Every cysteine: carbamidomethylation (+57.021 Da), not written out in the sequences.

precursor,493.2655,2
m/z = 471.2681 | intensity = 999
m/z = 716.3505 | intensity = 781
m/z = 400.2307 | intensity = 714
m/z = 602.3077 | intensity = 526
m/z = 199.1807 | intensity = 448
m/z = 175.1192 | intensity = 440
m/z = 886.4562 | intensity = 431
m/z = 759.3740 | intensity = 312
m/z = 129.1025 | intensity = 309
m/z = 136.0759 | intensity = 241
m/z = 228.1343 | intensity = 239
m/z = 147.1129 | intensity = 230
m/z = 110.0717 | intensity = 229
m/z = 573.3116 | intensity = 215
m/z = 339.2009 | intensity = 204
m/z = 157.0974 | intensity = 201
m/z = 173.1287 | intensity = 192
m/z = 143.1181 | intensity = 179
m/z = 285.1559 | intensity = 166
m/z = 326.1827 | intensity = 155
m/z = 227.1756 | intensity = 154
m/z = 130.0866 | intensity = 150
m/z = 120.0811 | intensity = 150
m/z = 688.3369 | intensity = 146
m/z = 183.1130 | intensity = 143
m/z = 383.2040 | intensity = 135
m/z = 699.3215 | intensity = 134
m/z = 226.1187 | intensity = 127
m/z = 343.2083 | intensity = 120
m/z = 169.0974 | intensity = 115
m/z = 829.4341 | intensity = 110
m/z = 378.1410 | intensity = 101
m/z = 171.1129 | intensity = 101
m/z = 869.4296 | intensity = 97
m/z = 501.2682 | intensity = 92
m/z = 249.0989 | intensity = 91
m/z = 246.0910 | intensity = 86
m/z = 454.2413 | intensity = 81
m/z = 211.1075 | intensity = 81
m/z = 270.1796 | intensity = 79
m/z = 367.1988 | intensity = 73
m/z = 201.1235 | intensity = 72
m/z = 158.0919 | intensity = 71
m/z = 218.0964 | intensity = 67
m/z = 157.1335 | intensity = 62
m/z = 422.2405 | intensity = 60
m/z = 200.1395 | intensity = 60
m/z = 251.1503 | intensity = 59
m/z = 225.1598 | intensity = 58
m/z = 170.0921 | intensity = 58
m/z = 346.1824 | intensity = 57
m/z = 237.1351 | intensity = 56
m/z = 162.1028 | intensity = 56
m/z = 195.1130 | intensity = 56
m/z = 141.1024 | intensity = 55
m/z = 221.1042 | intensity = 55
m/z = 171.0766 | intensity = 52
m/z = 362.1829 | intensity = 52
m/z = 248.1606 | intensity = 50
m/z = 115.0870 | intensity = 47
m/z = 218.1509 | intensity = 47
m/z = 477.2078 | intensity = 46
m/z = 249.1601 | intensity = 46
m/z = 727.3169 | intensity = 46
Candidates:
1. VGLNMAGPAR: 99%
Chemical formula: C41H72N14O12S
Calculated monoisotopic mass: 984.5175 Da
Explained intensity: 61%
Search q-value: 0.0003
Protein: 26S proteasome non-ATPase regulatory subunit 9 (LOC118277578, A0A9R0EQJ6)
Position in protein: 2-11
Neutral mass: 984.516 Da
Order taken from the database: P8-A9
Peak identities:
  471.2681 y5
  716.3505 y7
  400.2307 y4
  602.3077 y6
  175.1192 y1
  886.4562 y9
  129.1025 a2
  228.1343 int LN
  157.0974 b2
  143.1181 int GL-28
  285.1559 int GLN
  326.1827 y3-17
  383.2040 y4-17
  699.3215 y7-17
  226.1187 int AGP
  343.2083 y3
  169.0974 int PA
  829.4341 y8
  171.1129 int GL
  869.4296 y9-17
  246.0910 int NM
  454.2413 y5-17
  270.1796 b3
  367.1988 b4-17
  158.0919 y1-17
  218.0964 int NM-28
  200.1395 int LN-28
  141.1024 int PA-28

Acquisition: Species listed for the study: Spodoptera frugiperda and Trichoplusia ni. Sample details: strain: Sf21; material: cells; extract: tryptic peptides, high pH reversed-phase prefractionated; method: MaxQuant Andromeda peak list, HCD FTMS. Cleavage enzyme: trypsin. The software merged each recognised isotope cluster into one peak at charge 1.